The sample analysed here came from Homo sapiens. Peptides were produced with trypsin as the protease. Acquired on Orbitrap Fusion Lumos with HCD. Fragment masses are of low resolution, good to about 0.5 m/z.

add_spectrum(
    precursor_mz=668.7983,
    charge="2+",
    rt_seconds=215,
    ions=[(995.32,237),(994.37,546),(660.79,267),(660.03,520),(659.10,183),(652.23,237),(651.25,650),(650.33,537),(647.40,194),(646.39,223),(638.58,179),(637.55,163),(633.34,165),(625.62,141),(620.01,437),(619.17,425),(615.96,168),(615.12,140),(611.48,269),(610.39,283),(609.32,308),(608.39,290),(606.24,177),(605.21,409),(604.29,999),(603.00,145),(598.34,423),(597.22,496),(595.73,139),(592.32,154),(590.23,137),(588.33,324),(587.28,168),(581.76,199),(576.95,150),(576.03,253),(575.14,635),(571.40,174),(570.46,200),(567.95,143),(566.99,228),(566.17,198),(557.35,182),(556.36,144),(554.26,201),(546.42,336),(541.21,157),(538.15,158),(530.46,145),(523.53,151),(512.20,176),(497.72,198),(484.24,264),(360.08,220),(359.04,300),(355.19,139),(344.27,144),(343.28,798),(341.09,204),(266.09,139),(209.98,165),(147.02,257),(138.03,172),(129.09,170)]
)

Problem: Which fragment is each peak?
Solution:
- 147.02: y1 +K
- 343.28: y3 +PV
- 557.35: y5 +VD
- 994.37: b8
- 546.42: b9++ +P
- 129.09: y1-H2O
- 660.03: p-H2O++
- 995.32: b8 iso1

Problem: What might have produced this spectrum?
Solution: C(+57.02)QC(+57.02)HGHVDPVK [0.90]

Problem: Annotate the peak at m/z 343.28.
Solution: The ion y3 accounts for m/z 343.28: the last 3 residues (PVK), charge 1+.

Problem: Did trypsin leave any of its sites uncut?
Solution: No missed cleavages.